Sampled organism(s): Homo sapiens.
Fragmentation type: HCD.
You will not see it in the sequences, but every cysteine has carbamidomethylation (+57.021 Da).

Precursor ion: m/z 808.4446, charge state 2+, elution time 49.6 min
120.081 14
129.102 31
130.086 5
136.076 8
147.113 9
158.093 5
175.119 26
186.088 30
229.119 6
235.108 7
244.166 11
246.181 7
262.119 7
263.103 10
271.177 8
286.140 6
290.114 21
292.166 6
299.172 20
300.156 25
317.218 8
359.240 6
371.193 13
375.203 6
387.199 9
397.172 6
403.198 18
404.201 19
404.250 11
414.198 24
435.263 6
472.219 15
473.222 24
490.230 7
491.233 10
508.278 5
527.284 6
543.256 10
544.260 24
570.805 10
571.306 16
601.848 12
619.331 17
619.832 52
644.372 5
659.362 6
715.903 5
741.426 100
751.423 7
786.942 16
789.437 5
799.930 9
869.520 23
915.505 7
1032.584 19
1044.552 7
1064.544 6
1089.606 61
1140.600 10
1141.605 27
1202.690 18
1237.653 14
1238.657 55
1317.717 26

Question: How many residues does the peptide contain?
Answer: Length: 15 residues.

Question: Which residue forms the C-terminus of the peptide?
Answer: Residue: arginine (R).

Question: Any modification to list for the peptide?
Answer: Yes, the peptide has carbamylation on the N-terminus.

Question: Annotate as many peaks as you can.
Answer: 175.12 is y1 +R, 359.24 is y3 +AI, 644.37 is y6 +GVE, 741.43 is y7 +P, 869.52 is y8 +K, 435.26 is y8^2+, 1032.58 is y9 +Y, 1089.61 is y10 +G, 1202.69 is y11 +L, 601.85 is y11^2+, 1317.72 is y12 +D, 659.36 is y12^2+, 715.90 is y13^2+ +L, 751.42 is y14^2+ +A, 186.09 is b2 +[Carbamyl]-AA, 299.17 is b3 +L, 414.20 is b4 +D, 527.28 is b5 +L, 508.28 is y9-17^2+, 158.09 is a2, 271.18 is a3, 799.93 is precursor-17^2+, 229.12 is LD internal, 286.14 is DLG internal, 292.17 is YK internal, 300.16 is ALD internal, 136.08 is immonium Y

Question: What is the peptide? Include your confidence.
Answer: [Carbamyl]-AALDLGYKPGVEAIR (confidence 0.99)

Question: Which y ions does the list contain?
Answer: y1, y3, y6, y7, y8, y9, y10, y11, y12, y13 and y14.

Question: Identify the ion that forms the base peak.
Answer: The ion observed at m/z 741.426 is y7. It represents the last 7 residues (PGVEAIR), charge 1+.